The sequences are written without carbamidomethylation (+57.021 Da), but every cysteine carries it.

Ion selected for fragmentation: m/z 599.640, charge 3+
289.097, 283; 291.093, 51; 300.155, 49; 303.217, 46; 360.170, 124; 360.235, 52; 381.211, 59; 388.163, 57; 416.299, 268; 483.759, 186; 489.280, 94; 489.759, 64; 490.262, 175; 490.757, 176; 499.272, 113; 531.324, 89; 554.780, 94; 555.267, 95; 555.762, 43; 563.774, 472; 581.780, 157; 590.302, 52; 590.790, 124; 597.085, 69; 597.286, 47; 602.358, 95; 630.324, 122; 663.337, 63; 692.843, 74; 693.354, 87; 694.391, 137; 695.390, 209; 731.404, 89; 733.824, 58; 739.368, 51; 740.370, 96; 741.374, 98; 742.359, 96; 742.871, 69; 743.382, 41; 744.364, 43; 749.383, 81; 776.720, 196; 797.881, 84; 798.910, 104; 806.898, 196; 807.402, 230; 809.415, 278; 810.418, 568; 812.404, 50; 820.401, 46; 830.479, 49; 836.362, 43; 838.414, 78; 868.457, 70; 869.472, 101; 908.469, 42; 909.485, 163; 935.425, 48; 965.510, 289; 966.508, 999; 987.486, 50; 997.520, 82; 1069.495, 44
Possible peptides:
1) AIEASHGATEVEIEGKR [90%]
Intensity explained: 15%
Source protein: Aminotransferase, class II (MXAN_3748, Q1D5Z3)
Location: 28-44
Neutral mass: 1795.898 Da
Peak annotations:
- y_2, 303.217
- b_8-H2O²⁺, 360.170
- y_3, 360.235
- y_4, 489.280
- y_5, 602.358
- y_12²⁺, 663.337
- y_6, 731.404
- y_15-H2O²⁺, 797.881
- y_15²⁺, 806.898
- y_15²⁺+i, 807.402
- b_9-H2O, 820.401
- y_7, 830.479
- b_9, 838.414
Probable second peptide in the scan: ACGVDYDIRK (2+), giving b_3 289.097, b_4 388.163, y_3 416.299, y_4 531.324, y_5 694.391, y_6 809.415, y_8 965.510

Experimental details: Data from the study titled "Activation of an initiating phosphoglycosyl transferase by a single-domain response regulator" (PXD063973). Taxon: Myxococcus xanthus DK 1622. Sample details: strain: DK1622 background; material: cells. Proteolysis: trypsin. Acquisition: HCD on Orbitrap Exploris 480.